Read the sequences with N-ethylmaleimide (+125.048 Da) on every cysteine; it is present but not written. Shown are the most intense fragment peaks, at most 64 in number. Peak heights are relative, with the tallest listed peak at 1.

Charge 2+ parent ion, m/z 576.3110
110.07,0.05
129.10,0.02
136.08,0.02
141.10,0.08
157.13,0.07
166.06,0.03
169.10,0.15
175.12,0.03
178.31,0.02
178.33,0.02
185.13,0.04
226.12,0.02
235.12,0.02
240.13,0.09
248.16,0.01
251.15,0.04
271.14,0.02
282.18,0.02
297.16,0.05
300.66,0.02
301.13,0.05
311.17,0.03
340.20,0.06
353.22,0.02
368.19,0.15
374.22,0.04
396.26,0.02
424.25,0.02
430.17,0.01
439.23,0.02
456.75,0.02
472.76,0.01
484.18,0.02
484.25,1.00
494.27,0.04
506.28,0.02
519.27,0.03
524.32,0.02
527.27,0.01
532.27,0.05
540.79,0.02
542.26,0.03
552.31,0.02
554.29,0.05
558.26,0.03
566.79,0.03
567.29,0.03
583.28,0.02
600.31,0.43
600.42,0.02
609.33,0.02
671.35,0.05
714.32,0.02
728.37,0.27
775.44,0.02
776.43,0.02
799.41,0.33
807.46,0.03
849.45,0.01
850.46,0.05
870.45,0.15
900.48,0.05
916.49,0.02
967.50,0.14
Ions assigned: 175.12 (y1 +R); 600.31 (y6); 300.66 (y6^2+); 671.35 (y7 +A); 728.37 (y8 +G); 799.41 (y9 +A); 870.45 (y10 +A); 967.50 (y11 +P); 484.25 (y11^2+); 540.79 (y12^2+ +L); 185.13 (b2 +AL); 282.18 (b3 +P); 353.22 (b4 +A); 424.25 (b5 +A); 552.31 (b7 +GA); 583.28 (y6-NH3); 157.13 (a2); 396.26 (a5); 524.32 (a7); 141.10 (internal PA-CO); 169.10 (internal PA); 226.12 (internal GAP); 240.13 (internal PAA); 271.14 (internal AAGA); 297.16 (internal PAAG); 368.19 (internal PAAGA)
Top hit: ALPAAGAPGEAAR
Reliability: almost certain
Mods: none | Molecular formula: C49H82N16O16 | Precursor error: -1.8 ppm | Intensity explained: 75% | Order not fixed by the main ion series: P8-A12

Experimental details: The study covers Yarrowia lipolytica and Rhodotorula toruloides. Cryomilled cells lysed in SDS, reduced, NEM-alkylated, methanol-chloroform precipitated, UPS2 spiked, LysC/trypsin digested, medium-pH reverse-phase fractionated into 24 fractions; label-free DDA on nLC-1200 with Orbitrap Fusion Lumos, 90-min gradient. Recorded for this sample: strain: IFO0880; material: cells; method: label-free data-dependent acquisition, Orbitrap Fusion Lumos. Proteins were proteolysed with trypsin. Fragmentation used: HCD.